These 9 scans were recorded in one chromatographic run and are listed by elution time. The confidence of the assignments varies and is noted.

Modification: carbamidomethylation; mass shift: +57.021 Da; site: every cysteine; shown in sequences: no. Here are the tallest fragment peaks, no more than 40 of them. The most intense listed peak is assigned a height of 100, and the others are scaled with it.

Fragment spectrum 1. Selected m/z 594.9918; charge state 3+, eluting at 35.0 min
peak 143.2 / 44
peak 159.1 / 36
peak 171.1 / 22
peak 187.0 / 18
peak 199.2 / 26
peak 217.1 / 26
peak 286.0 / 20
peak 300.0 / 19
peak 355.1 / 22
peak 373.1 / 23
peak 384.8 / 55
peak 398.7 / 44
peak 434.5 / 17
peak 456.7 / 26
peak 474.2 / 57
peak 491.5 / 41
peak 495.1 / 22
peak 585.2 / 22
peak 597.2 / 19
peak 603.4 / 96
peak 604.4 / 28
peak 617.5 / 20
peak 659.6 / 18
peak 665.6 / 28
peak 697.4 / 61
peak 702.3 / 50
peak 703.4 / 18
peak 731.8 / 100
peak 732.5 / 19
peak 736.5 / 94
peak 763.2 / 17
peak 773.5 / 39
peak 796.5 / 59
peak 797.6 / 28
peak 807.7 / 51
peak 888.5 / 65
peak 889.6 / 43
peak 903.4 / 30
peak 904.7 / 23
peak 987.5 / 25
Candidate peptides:
1. KKDPEVVVDAVETRPT, very high, 99%
Modified residues: none; Monoisotopic mass: 1781.9523 Da
Ion assignments: 187.0 is y3^2 or b3^2; 199.2 is y2-H2O; 217.1 is y2; 300.0 is b5^2; 373.1 is y3; 398.7 is b7^2; 474.2 is y4; 585.2 is y5-H2O or y11-NH3^2; 603.4 is y5; 604.4 is y5 13C; 697.4 is b6; 702.3 is y6; 703.4 is y6 13C; 773.5 is y7; 796.5 is b7; 797.6 is b7 13C; 888.5 is y8; 889.6 is y8 13C; 987.5 is y9

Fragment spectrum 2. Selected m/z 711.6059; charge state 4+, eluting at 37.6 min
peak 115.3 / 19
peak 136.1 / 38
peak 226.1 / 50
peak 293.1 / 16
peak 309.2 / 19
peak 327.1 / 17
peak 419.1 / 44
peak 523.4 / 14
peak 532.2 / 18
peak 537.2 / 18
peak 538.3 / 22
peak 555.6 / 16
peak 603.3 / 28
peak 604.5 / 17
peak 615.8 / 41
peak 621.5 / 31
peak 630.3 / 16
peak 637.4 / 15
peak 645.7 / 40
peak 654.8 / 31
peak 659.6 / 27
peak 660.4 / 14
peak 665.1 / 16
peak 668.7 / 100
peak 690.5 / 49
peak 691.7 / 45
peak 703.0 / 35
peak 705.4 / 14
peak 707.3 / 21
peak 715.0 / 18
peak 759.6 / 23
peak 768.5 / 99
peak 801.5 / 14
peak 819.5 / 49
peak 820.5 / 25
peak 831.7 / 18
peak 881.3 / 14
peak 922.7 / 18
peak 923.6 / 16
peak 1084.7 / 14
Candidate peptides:
1. EAPKEPAPAKTESAGAPQTYESAITNGK, high, 90%
Modified residues: none; Monoisotopic mass: 2842.3985 Da
Ion assignments: 136.1 is immonium Y; 327.1 is b6^2; 419.1 is y4; 532.2 is y5; 537.2 is b5-H2O; 538.3 is b5-NH3; 603.3 is y6; 621.5 is b19^3; 654.8 is y12^2; 668.7 is b13^2; 690.5 is y7; 705.4 is b7-H2O; 707.3 is precursor-H2O^4; 759.6 is b16-H2O^2; 768.5 is b16^2; 801.5 is y8-H2O; 819.5 is y8; 881.3 is b18^2; 922.7 is b19-H2O^2

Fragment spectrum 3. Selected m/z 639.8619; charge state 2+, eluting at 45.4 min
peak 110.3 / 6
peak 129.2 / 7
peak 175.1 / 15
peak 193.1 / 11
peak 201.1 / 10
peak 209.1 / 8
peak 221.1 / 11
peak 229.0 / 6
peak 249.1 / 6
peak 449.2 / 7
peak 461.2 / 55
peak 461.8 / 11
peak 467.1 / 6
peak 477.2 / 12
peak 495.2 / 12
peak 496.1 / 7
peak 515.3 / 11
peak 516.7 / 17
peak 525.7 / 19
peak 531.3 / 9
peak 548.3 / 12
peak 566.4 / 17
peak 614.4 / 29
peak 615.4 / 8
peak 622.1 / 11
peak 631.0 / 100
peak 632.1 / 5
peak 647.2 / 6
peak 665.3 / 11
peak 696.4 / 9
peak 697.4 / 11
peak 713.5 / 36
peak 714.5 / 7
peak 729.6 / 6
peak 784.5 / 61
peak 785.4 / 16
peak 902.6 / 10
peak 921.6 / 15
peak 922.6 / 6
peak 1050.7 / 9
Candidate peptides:
1. EVEHAVVNILR, very high, 99%
Modified residues: none; Monoisotopic mass: 1277.7092 Da
Ion assignments: 175.1 is y1; 201.1 is a2; 229.0 is b2; 461.2 is y8^2; 467.1 is a4; 477.2 is b4-H2O; 495.2 is b4; 515.3 is y4; 525.7 is y9^2; 548.3 is b5-H2O; 566.4 is b5; 614.4 is y5; 615.4 is y5 13C; 631.0 is precursor-H2O^2; 647.2 is b6-H2O; 665.3 is b6; 696.4 is y6-NH3; 713.5 is y6; 714.5 is y6 13C; 784.5 is y7; 785.4 is y7 13C; 921.6 is y8; 922.6 is y8 13C; 1050.7 is y9

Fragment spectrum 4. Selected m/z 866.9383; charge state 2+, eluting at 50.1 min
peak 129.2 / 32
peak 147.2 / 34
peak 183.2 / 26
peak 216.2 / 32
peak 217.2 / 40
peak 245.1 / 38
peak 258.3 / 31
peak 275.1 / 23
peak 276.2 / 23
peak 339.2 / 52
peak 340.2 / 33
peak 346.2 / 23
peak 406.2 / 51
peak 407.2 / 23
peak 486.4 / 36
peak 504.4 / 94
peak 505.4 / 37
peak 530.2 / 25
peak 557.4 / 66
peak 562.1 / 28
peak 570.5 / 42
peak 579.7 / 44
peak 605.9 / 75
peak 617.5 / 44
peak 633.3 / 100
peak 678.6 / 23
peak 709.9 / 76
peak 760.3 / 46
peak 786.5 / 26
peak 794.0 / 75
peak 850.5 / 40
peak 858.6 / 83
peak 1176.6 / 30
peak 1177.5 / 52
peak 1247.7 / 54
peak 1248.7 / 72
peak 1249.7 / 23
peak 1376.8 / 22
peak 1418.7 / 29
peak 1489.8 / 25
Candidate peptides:
1. FPLQAGEQGQTAVMQK, high, 90%
Modified residues: none; Monoisotopic mass: 1731.8614 Da
Ion assignments: 129.2 is y1-H2O; 147.2 is y1; 217.2 is a2; 245.1 is b2; 275.1 is y2; 406.2 is y3; 486.4 is b4; 505.4 is y4; 557.4 is b5; 1176.6 is y11; 1247.7 is y12

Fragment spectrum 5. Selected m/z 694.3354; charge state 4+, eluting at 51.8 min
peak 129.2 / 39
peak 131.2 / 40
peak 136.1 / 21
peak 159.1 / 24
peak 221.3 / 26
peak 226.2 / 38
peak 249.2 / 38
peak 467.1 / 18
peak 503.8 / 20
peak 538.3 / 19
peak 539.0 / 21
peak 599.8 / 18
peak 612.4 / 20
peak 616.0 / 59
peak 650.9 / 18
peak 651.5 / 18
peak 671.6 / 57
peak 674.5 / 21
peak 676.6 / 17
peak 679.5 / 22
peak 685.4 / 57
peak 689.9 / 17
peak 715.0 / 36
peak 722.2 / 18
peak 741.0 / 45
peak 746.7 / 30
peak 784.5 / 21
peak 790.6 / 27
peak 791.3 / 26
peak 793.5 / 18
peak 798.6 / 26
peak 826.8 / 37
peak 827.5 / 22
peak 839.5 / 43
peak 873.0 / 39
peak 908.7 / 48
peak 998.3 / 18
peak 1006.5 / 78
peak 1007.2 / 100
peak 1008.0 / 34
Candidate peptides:
1. SATFMPKPVYGDNGSGMHVHQSIWK, high, 90%
Modified residues: none; Monoisotopic mass: 2773.3105 Da
Ion assignments: 129.2 is y1-H2O; 131.2 is a2; 136.1 is immonium Y; 538.3 is b5; 671.6 is y18^3; 689.9 is precursor-H2O^4; 741.0 is y13^2; 746.7 is y20^3; 798.6 is y6 or y14^2; 826.8 is y15^2; 839.5 is y22^3; 873.0 is y23^3; 908.7 is y16^2; 1006.5 is y18^2

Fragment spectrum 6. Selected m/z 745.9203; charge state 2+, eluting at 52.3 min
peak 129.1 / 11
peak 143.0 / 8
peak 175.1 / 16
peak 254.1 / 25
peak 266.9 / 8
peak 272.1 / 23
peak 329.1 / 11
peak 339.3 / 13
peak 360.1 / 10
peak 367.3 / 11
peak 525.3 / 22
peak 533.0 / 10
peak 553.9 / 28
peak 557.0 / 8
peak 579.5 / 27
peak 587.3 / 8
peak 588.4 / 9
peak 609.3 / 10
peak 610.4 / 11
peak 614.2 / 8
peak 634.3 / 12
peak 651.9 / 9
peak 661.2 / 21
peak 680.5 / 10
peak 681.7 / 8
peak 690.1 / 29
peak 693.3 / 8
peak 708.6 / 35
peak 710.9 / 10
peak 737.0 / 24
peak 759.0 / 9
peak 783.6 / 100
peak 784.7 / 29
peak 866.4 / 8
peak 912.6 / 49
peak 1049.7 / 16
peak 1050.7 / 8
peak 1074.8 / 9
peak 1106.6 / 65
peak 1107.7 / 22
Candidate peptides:
1. GLTIGHEPVGIIER, moderate, 65%
2. GLTIGHEPVGLIER, very low, 35%
The sequence fits with Ile and with Leu.
Ion assignments (top candidate): 143.0 is a2; 175.1 is y1; 272.1 is b3; 367.3 is b4-H2O; 525.3 is y9^2; 553.9 is y10^2; 579.5 is b6; 587.3 is y5; 610.4 is y11^2; 661.2 is y12^2; 708.6 is y13-H2O^2 or b7; 737.0 is precursor-H2O^2; 783.6 is y7; 784.7 is y7 13C; 912.6 is y8; 1049.7 is y9; 1050.7 is y9 13C; 1074.8 is b11; 1106.6 is y10; 1107.7 is y10 13C

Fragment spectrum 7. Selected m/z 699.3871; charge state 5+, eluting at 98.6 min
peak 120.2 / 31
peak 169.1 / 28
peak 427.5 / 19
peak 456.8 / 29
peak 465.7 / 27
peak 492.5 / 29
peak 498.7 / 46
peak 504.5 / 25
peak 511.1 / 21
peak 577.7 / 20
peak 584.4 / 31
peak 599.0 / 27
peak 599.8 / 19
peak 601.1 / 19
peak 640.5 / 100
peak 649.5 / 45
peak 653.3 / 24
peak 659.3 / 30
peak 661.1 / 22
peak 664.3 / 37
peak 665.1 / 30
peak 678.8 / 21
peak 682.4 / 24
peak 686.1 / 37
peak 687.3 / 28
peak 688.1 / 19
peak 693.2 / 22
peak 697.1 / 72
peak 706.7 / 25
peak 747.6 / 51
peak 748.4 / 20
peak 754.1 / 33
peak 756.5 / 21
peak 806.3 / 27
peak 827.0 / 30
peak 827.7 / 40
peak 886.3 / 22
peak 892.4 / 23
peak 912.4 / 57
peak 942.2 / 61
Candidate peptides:
1. HTCTWKGEPVTLTVTEFLILQALAQRPGVVK, high, 90%
Modified residues: only the fixed ones; Monoisotopic mass: 3491.8963 Da
Ion assignments: 120.2 is immonium F; 599.0 is b10^2; 649.5 is b11^2; 686.1 is b5; 756.5 is b13^2; 806.3 is b14^2; 827.0 is y15^2; 942.2 is y17^2

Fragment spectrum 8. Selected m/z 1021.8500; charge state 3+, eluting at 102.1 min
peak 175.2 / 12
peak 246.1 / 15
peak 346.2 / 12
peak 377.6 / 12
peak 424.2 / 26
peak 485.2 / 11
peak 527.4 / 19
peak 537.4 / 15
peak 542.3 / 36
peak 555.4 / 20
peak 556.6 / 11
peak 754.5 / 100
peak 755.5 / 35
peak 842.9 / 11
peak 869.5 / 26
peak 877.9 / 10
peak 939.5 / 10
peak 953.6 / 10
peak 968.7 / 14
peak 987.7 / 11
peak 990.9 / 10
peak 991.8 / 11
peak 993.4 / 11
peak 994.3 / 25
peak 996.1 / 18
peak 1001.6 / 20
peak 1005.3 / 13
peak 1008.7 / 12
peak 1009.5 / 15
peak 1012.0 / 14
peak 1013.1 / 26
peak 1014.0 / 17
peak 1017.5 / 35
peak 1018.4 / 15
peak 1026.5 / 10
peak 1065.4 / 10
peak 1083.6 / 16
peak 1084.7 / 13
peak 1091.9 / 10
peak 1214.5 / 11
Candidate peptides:
1. LGLSLAPASEIGLGDEGVAVMDVDPDGPAAAR, high, 90%
Modified residues: none; Monoisotopic mass: 3062.5230 Da
Ion assignments: 175.2 is y1; 246.1 is y2; 537.4 is b6-H2O; 542.3 is y6; 555.4 is b6; 754.5 is y8; 755.5 is y8 13C; 869.5 is y9; 939.5 is b10; 968.7 is y10; 1083.6 is y11; 1084.7 is y11 13C

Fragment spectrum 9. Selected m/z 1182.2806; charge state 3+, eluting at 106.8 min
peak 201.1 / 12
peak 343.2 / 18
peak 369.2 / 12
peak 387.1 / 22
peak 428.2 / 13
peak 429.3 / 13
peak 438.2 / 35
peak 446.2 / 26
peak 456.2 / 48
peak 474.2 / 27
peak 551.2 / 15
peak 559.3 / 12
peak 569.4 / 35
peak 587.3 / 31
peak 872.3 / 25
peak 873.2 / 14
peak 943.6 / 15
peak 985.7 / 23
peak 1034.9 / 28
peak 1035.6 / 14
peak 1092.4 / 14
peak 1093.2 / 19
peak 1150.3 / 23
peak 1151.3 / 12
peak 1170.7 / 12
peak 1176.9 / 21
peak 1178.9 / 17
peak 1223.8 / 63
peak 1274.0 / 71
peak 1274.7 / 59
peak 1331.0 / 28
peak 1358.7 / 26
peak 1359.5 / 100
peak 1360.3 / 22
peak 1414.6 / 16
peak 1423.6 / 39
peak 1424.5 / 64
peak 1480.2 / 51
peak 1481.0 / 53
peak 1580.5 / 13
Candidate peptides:
1. ISADSIIEGLTFDDVLLRPAASSVMPGEVDIASR, high, 90%
Modified residues: none; Monoisotopic mass: 3543.8131 Da
Ion assignments: 201.1 is b2; 369.2 is b4-H2O; 387.1 is b4; 428.2 is y4-H2O; 429.3 is y4-NH3; 446.2 is y4; 456.2 is b5-H2O; 474.2 is b5; 559.3 is a6; 569.4 is b6-H2O; 587.3 is b6; 872.3 is y17^2; 943.6 is y9; 1034.9 is y20^2; 1092.4 is y21^2; 1274.0 is y24^2; 1358.7 is y26^2; 1423.6 is y27^2; 1480.2 is y28^2

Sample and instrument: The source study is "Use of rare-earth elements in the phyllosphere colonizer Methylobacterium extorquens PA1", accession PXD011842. The material is from Methylorubrum extorquens PA1. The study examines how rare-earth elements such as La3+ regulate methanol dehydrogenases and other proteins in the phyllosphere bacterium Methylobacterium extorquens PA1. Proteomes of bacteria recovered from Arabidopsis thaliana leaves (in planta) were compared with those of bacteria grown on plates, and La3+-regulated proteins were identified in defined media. Conditions of this sample: strain: PA1; material: bacterial cells; setting: in planta (Arabidopsis thaliana phyllosphere). Digestion: trypsin. Acquired on Orbitrap Fusion with HCD. MS2 resolution: low (0.5 m/z tolerance).